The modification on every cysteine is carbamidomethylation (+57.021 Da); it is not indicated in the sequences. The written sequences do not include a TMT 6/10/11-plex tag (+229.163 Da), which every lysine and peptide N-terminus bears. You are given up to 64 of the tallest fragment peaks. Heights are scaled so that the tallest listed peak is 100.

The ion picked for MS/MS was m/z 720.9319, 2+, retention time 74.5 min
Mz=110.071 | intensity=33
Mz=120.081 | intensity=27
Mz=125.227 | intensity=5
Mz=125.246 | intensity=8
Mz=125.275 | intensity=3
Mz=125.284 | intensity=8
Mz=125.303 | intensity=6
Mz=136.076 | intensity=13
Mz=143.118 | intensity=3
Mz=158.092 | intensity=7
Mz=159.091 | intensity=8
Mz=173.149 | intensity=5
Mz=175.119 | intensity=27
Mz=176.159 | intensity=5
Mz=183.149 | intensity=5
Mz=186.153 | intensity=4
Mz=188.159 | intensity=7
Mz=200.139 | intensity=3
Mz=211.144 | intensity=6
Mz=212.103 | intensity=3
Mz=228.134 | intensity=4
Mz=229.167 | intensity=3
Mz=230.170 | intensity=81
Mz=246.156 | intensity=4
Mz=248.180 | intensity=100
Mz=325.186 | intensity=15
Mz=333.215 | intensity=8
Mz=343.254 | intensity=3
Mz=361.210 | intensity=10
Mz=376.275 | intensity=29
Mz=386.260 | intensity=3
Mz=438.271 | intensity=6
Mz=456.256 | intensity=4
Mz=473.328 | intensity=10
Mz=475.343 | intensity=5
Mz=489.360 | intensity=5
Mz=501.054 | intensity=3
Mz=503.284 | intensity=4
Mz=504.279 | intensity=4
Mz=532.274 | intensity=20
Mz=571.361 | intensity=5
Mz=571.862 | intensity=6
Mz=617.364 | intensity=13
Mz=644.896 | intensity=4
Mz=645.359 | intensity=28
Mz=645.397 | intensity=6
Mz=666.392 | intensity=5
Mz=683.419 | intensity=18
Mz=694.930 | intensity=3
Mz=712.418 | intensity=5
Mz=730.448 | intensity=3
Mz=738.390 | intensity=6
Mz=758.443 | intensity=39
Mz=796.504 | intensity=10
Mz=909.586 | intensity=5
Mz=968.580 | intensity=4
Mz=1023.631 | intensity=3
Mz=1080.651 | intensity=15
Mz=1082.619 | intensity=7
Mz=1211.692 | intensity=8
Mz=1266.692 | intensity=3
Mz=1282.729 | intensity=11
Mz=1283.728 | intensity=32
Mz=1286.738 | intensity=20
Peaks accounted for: y1-NH3 = 158.092, y1 = 175.119, cleaved tag = 230.170, y2 = 246.156, int PLN = 325.186, a1 = 333.215, b1 = 361.210, int NILP = 438.271, y4-NH3 = 456.256, a3 = 504.279, b3 = 532.274, a4 = 617.364, b4 = 645.359, y6-NH3 = 666.392, y6 = 683.419, parent-NH3^2+ = 712.418, a5 = 730.448, b5 = 758.443, y7 = 796.504, y8 = 909.586, b7 = 968.580, y9 = 1023.631, y10 = 1080.651, b8 = 1082.619
First choice: MGNILPLNIAR [near certain, 99%]
Mods: only the fixed ones
Chemical formula: C61[13C]4H114N17[15N]O16S
Calculated monoisotopic mass: 1439.8485 Da
Precursor mass error: +0.5 ppm
Intensity explained: 44%
Backbone bonds with an ion: 9 of 10
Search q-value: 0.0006
From protein: Cytochrome P450 2J2-like (LOC115555956, A0A8C4ZYN0)
Organism: Gadus morhua

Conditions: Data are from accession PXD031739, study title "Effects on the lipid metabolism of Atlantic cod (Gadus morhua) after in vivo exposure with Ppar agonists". Organism of origin: Gadus morhua. Recorded for this sample: material: liver. Proteins were cut into peptides with trypsin. Acquired on Q Exactive with HCD.